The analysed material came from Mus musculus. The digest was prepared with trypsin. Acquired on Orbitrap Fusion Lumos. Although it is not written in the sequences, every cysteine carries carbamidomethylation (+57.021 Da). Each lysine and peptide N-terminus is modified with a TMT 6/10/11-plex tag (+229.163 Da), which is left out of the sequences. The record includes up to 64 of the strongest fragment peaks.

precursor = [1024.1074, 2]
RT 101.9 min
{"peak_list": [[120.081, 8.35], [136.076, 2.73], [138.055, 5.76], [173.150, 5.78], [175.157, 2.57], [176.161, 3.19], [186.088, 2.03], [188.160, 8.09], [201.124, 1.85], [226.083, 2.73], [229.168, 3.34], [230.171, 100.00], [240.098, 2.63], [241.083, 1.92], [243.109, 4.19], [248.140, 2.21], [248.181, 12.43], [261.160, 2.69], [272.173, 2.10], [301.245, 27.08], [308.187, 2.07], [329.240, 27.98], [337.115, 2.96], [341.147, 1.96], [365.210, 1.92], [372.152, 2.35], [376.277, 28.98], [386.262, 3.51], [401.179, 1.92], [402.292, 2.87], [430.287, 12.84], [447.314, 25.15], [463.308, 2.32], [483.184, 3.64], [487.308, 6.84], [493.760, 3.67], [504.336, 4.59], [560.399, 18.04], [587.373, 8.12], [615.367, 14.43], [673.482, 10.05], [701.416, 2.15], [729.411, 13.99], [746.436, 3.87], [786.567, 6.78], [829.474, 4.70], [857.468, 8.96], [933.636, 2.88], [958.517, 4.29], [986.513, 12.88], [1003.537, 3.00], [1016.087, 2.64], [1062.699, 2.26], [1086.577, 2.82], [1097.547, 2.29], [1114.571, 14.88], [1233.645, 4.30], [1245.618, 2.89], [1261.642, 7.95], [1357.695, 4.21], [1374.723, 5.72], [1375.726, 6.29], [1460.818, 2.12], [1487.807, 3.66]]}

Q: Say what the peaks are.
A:
376.28 y1
447.31 y2
560.40 y3
673.48 y4
786.57 y5
933.64 y6
329.24 b1
430.29 b2
487.31 b3
615.37 b4
729.41 b5
857.47 b6
986.51 b7
1114.57 b8
1261.64 b9
1374.72 b10
1487.81 b11
1097.55 b8-NH3
1357.70 b10-NH3
301.25 a1
402.29 a2
587.37 a4
701.42 a5
829.47 a6
958.52 a7
1086.58 a8
1233.65 a9
186.09 int GQ
243.11 int QN
261.16 int FL
372.15 int NQE
401.18 int TGQN
120.08 immonium F
230.17 whole tag
1375.73 b10+i

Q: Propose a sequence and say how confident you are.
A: VTGQNQEQFLLLAK
Confidence in the match: secure
Next best: none close